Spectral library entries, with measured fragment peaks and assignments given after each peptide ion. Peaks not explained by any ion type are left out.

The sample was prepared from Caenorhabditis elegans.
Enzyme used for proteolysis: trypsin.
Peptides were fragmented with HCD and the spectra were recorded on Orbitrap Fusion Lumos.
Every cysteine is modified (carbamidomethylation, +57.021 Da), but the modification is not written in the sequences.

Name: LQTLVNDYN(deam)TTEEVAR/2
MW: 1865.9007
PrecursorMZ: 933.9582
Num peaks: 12
175.121 15 y1
242.151 31 b2
325.189 48 b3-H2O
343.201 31 b3
805.407 75 y7
920.437 59 y8
1083.502 64 y9
1198.547 20 y10
1312.566 100 y11
1411.633 63 y12
1524.728 25 y13
1625.767 40 y14
Estimated confidence: firm

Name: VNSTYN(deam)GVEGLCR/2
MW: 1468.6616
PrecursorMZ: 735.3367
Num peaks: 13
136.076 9 imm. Y
175.119 13 y1
197.093 13 b2-NH3
202.083 9 internal NS
214.119 35 b2
335.151 9 y2
505.255 25 y4
634.293 21 y5
790.392 66 y7
905.417 100 y8
1068.482 63 y9
1169.534 28 y10
1256.560 38 y11
Estimated confidence: firm